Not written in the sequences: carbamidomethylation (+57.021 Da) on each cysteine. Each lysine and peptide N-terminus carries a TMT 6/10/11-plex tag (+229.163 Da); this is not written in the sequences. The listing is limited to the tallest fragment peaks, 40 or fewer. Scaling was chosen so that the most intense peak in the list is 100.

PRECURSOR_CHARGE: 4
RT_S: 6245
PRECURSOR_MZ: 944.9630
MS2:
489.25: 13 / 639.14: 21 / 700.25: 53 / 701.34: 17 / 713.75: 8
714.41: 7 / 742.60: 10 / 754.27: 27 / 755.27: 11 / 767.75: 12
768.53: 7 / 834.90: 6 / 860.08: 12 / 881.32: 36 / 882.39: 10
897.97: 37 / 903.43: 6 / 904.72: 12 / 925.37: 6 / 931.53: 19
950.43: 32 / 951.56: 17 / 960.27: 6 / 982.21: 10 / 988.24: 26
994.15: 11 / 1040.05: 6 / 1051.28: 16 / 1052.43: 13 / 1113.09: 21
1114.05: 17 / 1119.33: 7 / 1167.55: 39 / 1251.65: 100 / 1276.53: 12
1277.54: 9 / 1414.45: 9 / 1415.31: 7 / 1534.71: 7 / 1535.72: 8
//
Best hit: GAMPPAPVPAGTPAPPGPATMM[+15.9949]PDGTLGLT[+79.9663]PPTTER [low, 45%] / GAMPPAPVPAGTPAPPGPATM[+15.9949]MPDGTLGLT[+79.9663]PPTTER [low, 40%]
The site of the modification is ambiguous.
Ions assigned under the best match: 700.25 [y6]; 881.32 [y7]; 950.43 [b8]; 754.27 [b6]; 1113.09 [b22-H2O++]; 701.34 [y6 M+1]; 951.56 [b8 M+1]; 1051.28 [y9]; 489.25 [b3]; 1052.43 [y9 M+1]; 767.75 [y14++]; 1276.53 [b12]; 755.27 [b6 M+1]; 882.39 [y7 M+1]; 1414.45 [y28++ or y29-H3PO4++]; 1277.54 [b12 M+1]; 1534.71 [y14]

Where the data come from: Source organism: Homo sapiens. Conditions of this sample: strain: HEK293T; material: cells; extract: phosphopeptide enrichment (Fe-NTA); fraction: 1. Proteolysis was carried out with trypsin. Fragment spectra were generated by CID and measured on Orbitrap Fusion Lumos. Fragment masses are of low resolution, good to about 0.5 m/z.